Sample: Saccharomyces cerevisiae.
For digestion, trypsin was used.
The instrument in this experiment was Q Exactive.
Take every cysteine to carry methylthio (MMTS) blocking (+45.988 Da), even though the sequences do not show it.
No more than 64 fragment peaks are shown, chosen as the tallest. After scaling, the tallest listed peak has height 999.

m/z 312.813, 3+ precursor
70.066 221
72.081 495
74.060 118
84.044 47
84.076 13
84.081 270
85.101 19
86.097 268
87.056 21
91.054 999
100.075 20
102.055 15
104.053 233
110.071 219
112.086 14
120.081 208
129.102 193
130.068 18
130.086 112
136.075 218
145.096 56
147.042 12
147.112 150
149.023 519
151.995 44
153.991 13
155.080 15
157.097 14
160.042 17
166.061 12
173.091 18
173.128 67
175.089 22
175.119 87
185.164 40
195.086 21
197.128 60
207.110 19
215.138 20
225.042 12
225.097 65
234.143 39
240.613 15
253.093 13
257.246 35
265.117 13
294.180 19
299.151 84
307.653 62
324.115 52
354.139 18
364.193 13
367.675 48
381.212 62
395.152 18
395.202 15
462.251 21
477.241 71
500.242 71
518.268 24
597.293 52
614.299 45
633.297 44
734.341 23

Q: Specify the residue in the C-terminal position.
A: Lysine (K)

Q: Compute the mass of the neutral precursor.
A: Take the m/z, subtract 1.00728, multiply what remains by 3, and you get 935.417 Da.

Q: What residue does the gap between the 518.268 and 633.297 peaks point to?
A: The match is aspartate (D): gap 115.029, residue mass 115.027.

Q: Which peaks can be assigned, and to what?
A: y1 +K (147.11), y1(2+) (74.06), y2 +F (294.18), y3 +S (381.21), y4 +H (518.27), y5 +D (633.30), y6 +T (734.34), y6(2+) (367.68), y1-H2O (129.10), y1-NH3 (130.09), a2 (175.09), TDH internal (354.14), immonium K-NH3 (84.08), immonium M (104.05), immonium H (110.07), immonium F (120.08)

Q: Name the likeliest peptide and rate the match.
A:
* MATDHSFK	99%

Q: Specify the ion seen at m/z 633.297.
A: For m/z 633.297, the assignment is y5: the last 5 residues (DHSFK), charge 1+.

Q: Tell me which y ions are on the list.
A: y1, y2, y3, y4, y5 and y6.